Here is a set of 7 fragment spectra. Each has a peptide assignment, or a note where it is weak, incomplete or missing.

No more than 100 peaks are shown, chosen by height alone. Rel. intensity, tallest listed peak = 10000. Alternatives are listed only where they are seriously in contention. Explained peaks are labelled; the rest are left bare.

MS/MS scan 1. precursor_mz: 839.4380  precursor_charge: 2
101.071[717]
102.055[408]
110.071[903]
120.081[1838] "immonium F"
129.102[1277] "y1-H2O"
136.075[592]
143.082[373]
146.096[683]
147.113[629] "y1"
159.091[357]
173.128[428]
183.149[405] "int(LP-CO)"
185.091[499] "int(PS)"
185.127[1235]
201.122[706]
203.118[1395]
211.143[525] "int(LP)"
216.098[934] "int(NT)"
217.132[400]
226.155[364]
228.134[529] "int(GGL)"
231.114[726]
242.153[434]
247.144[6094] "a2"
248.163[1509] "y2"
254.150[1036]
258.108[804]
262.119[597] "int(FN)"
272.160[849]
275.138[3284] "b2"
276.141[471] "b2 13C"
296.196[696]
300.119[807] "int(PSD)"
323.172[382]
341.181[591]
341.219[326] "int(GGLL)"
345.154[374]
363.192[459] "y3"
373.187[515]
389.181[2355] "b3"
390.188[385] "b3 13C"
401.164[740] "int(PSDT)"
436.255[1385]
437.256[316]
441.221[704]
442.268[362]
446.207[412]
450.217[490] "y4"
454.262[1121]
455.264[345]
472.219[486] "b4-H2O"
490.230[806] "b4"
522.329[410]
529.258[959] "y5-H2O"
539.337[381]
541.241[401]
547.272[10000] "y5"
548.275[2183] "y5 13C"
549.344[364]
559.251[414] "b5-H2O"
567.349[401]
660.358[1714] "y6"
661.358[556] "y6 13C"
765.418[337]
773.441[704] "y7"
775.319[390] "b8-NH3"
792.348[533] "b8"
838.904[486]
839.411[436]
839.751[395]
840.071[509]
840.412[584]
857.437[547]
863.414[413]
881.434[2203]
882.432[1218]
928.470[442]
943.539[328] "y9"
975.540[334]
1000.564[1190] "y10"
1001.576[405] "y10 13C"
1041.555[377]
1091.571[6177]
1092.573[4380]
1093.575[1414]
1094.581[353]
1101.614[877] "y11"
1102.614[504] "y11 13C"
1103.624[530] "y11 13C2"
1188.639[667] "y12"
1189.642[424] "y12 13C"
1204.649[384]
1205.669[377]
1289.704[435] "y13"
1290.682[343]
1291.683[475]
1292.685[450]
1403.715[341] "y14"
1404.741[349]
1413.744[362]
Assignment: [Delta:H(2)C(2)]-TFNTSTGGLLLPSDTK (confidence 85%)
Mass error: -0.4 ppm
Matched intensity: 52%
Cleavages seen: 14 of 15

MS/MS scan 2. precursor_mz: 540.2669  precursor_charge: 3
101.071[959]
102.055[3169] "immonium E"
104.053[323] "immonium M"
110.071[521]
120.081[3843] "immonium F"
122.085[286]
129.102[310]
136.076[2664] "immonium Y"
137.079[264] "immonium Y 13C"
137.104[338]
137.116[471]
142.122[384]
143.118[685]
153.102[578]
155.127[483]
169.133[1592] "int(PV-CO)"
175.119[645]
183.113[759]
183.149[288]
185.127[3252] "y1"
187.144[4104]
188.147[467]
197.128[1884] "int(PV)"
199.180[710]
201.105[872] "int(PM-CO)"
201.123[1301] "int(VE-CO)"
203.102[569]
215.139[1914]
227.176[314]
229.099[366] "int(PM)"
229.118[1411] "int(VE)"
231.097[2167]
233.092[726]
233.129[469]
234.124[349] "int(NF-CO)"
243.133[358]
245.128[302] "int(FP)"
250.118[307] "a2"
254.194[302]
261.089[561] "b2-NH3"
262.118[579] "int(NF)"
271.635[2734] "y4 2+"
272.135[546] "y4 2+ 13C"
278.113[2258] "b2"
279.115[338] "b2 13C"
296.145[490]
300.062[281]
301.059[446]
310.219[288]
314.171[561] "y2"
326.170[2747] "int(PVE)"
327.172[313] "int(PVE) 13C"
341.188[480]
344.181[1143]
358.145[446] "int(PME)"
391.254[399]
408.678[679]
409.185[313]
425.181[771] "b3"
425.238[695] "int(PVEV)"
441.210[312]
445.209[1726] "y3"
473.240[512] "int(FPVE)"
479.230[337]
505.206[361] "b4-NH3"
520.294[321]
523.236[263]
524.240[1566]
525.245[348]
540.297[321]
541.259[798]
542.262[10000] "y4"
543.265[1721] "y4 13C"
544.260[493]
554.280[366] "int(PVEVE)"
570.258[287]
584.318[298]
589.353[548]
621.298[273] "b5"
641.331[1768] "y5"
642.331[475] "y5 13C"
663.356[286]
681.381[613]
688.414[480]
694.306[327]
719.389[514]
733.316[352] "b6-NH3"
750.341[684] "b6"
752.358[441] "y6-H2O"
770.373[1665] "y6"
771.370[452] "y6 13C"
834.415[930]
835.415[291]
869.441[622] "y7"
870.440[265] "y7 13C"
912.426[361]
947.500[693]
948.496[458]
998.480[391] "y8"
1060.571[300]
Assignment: YNFPVEVEVPMER[Label:13C(6)15N(4)] (confidence 99%)
Formula: C67[13C]6H109N13[15N]4O22S
Mass error: +3.2 ppm
Matched intensity: 62%
Cleavages seen: 10 of 12

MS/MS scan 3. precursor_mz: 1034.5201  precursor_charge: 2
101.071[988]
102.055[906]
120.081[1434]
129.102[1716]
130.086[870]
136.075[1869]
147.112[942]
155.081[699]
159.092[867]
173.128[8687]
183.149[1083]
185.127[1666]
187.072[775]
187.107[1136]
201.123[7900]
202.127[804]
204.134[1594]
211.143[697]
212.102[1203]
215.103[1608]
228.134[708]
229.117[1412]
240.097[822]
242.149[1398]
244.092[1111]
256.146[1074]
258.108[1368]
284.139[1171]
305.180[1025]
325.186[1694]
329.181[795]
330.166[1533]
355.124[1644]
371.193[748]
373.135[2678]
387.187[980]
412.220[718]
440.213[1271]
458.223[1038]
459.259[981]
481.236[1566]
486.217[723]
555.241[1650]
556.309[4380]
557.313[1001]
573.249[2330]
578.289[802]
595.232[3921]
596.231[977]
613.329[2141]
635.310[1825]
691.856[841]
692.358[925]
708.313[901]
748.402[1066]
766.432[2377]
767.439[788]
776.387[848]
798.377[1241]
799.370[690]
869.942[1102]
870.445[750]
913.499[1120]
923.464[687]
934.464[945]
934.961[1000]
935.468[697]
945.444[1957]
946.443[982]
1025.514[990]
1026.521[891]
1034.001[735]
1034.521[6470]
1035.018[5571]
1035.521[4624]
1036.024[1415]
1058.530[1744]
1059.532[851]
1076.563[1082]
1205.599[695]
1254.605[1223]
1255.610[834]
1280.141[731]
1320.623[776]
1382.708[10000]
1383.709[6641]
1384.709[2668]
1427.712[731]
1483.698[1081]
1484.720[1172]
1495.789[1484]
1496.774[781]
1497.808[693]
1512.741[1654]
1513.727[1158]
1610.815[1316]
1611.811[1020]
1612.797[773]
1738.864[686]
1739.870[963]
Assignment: no reliable match

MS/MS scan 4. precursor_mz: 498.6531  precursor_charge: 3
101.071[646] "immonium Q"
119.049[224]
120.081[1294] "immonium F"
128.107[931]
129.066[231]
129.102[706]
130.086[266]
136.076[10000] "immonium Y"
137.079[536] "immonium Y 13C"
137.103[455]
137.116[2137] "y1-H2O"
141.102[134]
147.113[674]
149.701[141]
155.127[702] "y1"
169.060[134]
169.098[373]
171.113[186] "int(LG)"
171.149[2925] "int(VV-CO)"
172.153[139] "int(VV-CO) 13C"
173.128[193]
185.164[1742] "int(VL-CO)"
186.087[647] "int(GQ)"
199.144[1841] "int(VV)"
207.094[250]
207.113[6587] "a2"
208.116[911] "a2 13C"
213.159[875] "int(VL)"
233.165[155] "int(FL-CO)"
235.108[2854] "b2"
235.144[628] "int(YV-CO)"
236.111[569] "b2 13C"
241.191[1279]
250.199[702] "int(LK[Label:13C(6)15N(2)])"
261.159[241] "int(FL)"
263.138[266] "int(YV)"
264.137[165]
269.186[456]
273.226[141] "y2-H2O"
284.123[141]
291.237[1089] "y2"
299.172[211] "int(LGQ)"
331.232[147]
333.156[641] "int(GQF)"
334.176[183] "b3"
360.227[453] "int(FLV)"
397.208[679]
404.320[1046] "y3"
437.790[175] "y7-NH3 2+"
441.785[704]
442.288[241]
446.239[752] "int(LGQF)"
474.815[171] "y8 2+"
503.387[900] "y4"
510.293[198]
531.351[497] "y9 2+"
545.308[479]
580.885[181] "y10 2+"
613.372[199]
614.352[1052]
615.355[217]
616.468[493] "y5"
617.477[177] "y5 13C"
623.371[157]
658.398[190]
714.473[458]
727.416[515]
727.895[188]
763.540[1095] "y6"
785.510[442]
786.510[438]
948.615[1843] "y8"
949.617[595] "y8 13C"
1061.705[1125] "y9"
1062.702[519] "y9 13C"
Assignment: AYVVLGQFLVLK[Label:13C(6)15N(2)]K[Label:13C(6)15N(2)] (confidence 99%)
Formula: C61[13C]12H120N12[15N]4O16
Mass error: +1.5 ppm
Matched intensity: 79%
Cleavages seen: 10 of 12

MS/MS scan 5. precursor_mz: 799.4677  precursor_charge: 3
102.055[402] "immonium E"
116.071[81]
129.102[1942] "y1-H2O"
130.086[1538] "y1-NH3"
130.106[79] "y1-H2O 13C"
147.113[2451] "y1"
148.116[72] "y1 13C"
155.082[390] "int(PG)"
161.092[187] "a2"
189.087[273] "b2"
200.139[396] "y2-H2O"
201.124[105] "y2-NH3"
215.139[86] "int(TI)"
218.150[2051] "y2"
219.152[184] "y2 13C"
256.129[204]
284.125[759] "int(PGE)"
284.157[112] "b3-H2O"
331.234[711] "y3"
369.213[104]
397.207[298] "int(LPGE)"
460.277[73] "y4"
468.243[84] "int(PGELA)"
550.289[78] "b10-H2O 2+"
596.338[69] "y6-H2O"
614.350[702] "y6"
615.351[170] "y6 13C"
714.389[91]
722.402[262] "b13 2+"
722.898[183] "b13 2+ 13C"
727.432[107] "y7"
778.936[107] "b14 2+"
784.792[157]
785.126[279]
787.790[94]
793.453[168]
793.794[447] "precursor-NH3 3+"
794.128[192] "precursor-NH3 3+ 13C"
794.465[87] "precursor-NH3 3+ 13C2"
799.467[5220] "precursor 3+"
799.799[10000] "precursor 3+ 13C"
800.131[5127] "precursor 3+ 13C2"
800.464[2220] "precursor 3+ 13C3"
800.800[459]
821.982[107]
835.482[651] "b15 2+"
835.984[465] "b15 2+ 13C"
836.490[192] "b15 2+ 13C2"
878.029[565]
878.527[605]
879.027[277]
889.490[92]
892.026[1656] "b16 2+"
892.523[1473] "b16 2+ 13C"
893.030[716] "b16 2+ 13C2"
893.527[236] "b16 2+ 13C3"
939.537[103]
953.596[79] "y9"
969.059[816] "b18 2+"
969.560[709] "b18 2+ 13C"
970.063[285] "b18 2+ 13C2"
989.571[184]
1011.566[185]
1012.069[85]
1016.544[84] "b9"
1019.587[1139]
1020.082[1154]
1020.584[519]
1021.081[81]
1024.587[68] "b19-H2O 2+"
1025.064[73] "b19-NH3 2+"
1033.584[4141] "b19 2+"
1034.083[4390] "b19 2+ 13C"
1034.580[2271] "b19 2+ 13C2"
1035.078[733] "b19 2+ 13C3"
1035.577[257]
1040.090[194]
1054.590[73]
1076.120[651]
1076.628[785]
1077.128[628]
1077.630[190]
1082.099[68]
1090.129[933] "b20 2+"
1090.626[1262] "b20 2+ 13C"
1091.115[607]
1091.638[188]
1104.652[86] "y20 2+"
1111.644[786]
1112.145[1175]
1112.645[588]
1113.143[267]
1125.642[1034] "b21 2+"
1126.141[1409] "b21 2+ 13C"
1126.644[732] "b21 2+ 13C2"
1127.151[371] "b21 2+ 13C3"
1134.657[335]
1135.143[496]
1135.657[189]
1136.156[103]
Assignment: STITSREIQTAVRLLLPGELAK (confidence 75%); STITSRE[Methyl]VQTAVRLLLPGELAK (confidence 10%)

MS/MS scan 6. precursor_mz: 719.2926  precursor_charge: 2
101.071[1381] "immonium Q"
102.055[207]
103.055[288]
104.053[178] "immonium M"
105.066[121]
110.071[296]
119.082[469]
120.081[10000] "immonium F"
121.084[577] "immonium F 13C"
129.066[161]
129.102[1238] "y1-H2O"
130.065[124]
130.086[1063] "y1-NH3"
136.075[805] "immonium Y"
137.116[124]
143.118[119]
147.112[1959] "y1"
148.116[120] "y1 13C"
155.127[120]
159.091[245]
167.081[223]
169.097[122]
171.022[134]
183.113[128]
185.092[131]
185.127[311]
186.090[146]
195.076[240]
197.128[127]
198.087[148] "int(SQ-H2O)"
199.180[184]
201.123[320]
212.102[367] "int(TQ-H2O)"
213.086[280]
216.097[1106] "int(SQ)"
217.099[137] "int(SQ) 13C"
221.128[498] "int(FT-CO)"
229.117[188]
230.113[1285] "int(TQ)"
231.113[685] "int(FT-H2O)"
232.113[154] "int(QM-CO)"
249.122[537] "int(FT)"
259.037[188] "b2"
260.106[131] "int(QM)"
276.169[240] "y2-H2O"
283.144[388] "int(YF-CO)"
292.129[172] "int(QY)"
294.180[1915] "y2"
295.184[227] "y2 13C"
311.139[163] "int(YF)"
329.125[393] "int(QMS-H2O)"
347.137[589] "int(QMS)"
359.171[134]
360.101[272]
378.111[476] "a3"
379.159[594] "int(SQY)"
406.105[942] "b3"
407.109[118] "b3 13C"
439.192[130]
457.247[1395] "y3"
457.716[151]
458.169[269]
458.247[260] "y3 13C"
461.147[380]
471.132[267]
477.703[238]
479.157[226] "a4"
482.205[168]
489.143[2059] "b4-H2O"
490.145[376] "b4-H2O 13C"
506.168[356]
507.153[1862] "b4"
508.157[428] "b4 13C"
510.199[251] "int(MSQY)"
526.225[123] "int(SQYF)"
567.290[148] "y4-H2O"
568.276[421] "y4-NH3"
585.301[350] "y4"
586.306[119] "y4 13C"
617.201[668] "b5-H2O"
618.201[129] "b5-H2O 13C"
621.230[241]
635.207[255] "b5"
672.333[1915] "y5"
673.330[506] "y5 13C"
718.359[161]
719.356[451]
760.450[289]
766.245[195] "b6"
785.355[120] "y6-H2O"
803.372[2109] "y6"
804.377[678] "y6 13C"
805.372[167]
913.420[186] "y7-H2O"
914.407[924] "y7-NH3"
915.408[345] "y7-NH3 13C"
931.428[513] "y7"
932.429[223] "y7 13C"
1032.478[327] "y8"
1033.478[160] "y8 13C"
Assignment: C[Pyro-carbamidomethyl]DFTQMSQYFK (confidence 75%)

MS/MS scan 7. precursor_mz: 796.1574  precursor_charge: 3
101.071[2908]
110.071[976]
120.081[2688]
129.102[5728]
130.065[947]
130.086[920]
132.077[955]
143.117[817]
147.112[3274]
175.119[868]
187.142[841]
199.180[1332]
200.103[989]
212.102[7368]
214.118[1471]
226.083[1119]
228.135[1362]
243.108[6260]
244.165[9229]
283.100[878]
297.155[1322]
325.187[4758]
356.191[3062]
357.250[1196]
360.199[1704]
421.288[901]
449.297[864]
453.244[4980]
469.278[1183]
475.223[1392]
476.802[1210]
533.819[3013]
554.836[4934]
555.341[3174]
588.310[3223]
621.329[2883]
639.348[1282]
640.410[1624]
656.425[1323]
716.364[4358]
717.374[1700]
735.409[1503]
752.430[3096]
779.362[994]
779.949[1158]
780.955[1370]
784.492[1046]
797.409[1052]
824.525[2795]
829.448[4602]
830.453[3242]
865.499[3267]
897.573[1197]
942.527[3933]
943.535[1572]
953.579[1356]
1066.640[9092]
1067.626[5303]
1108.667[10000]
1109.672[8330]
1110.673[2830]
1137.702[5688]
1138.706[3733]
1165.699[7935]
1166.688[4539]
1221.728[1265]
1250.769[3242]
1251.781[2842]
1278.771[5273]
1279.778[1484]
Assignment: no confident match

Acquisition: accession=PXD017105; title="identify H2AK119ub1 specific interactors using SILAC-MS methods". The analysed material came from Homo sapiens. Sample conditions: strain: HEK293T; material: nuclear extract pull-down; extract: mononucleosome pull-down, in-gel digest; bait: H2AK119ub1 mononucleosome and unmodified H2A mononucleosome mixed. enzyme=trypsin. Recorded with HCD fragmentation (instrument: Q Exactive).